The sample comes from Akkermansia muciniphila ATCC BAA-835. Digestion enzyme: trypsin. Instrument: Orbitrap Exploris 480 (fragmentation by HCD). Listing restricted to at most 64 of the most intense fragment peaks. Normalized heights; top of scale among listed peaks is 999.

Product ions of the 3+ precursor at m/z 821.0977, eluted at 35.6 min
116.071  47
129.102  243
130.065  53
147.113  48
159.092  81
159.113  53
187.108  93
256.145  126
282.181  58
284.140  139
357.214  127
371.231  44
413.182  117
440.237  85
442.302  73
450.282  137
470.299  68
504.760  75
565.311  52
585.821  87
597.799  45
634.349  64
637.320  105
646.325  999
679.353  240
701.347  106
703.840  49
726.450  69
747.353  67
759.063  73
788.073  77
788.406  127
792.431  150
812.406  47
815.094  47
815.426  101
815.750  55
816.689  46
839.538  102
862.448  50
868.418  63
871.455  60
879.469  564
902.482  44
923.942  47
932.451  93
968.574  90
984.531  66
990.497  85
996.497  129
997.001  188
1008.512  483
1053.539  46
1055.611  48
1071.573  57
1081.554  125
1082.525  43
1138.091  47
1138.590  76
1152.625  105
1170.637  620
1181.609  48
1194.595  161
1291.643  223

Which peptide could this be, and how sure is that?
VSLGIKQLESDPWESINDRFK
Confidence in the match: 0.99
Runners-up: none

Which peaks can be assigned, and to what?
646.33: y(10)^2+ | 1170.64: b(11) | 879.47: y(7) | 1008.51: y(8) | 129.10: y(1)-H2O | 679.35: y(5) | 1291.64: y(10) | 997.00: y(16)^2+ 13C | 1194.60: y(9) | 792.43: y(6) | 284.14: internal PW | 450.28: y(3) | 996.50: y(16)^2+ | 357.21: b(4) | 788.41: y(20)^3+ 13C | 256.15: internal PW-CO | 1081.55: y(18)^2+ | 413.18: internal PWE | 1152.63: b(11)-H2O | 637.32: y(10)-H2O^2+ | 839.54: b(8) | 815.43: prec-NH3^3+ | 932.45: y(15)^2+ | 187.11: b(2) | 968.57: b(9) | 585.82: b(11)^2+ | 440.24: y(7)^2+ | 990.50: y(8)-H2O | 159.09: immonium W | 788.07: y(20)^3+ | 1138.59: y(19)^2+ 13C | 504.76: y(8)^2+ | 442.30: a(5) | 759.06: y(19)^3+ | 726.45: b(7) | 470.30: b(5) | 747.35: y(12)^2+ | 634.35: b(12)^2+ | 868.42: y(14)^2+ | 282.18: b(3)-H2O | 159.11: a(2) | 565.31: y(4) | 862.45: y(7)-NH3 | 703.84: y(11)^2+ | 147.11: y(1) | 1181.61: y(20)^2+ | 1055.61: b(10) | 1138.09: y(19)^2+ | 923.94: y(15)-NH3^2+ | 815.09: prec-H2O^3+ | 597.80: y(9)^2+ | 371.23: internal SLGI